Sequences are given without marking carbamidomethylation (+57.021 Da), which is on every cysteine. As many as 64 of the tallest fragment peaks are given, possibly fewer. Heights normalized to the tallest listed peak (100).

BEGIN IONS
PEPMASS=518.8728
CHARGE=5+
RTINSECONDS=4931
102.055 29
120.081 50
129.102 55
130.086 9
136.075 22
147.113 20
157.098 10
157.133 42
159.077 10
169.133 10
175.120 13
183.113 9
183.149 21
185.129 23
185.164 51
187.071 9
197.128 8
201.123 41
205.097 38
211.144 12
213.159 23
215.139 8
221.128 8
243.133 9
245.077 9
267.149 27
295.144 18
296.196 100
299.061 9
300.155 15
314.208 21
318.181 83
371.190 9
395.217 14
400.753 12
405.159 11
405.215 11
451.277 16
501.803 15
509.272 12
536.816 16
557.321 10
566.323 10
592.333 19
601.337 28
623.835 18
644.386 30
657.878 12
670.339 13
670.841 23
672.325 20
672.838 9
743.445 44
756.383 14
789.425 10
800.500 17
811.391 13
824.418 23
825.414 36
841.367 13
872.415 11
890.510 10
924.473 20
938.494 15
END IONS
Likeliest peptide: ALDALEGFKGDNIDETTGVDIIKR 90%
PTMs: none
Theoretical neutral mass: 2589.3286 Da
Share of listed intensity explained: 22%
Bond coverage: 10 of 23
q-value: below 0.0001
Source protein: Chaperonin GroEL (groL, A0A414L7M1)
Location: 422-445
Neutral mass: 2589.328 Da
What each peak is:
y(1)	175.120
y(7)	800.500
y(7)^2+	400.753
y(8)^2+	451.277
y(9)^2+	501.803
y(10)^2+	566.323
y(11)^2+	623.835
b(2)	185.129
b(3)	300.155
b(4)	371.190
b(7)	670.339
b(13)^2+	672.838
y(10)-H2O^2+	557.321
a(2)	157.133
imm(E)	102.055
imm(F)	120.081

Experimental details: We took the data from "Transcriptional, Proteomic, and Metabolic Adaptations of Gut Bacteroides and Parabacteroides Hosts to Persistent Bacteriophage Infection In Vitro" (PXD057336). Protein digestion was performed with trypsin. Instrument used: Orbitrap Exploris 480. Fragmentation used: HCD.